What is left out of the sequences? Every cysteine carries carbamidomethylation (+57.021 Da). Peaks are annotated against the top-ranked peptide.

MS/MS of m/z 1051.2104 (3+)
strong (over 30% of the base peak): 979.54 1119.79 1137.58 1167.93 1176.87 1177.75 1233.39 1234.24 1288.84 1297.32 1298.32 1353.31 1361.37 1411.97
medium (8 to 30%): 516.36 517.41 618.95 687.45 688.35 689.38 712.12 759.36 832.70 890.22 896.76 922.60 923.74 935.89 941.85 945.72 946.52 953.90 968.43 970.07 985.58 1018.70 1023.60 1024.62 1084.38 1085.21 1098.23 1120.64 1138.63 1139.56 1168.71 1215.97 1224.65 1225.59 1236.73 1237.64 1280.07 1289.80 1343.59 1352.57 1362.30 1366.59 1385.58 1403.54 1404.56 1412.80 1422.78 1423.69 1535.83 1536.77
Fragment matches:
516.36 → y4
517.41 → y4 isotope
618.95 → y11²⁺
687.45 → b6 or b12²⁺
688.35 → y6
712.12 → y13²⁺
759.36 → y7
832.70 → y15²⁺
890.22 → y16²⁺
922.60 → y8
923.74 → y8 isotope
941.85 → y25³⁺
953.90 → y17²⁺
979.54 → y26³⁺
985.58 → b9
1018.70 → y18-H2O²⁺
1023.60 → y9
1084.38 → y19²⁺
1119.79 → y20²⁺
1137.58 → y10
1138.63 → y10 isotope
1176.87 → y21²⁺
1233.39 → y22²⁺
1236.73 → y11
1237.64 → y11 isotope
1297.32 → y23²⁺
1361.37 → y24²⁺
1411.97 → y25²⁺
1422.78 → y13
1423.69 → y13 isotope
1535.83 → y14
1536.77 → y14 isotope
Possible peptides: {"SELTQQLNALFQDKLGEVNTYAGDLQKK": "99%"}
Modifications: none
Theoretical neutral mass: 3150.6197 Da
Precursor error: -3.3 ppm
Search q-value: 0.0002
Protein match: Apolipoprotein A-IV (APOA4, P06727)
Organism: Homo sapiens
Order not fixed by the main ion series: S1-E2, L10-F11, G16-E17, G23-D24, L25-K28

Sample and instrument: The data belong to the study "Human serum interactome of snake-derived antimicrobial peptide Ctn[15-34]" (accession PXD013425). The biological source of the sample is Homo sapiens. The digestion used trypsin. MS2 spectra: CID, acquired on LTQ Orbitrap Velos. Fragment masses are of low resolution, good to about 0.5 m/z.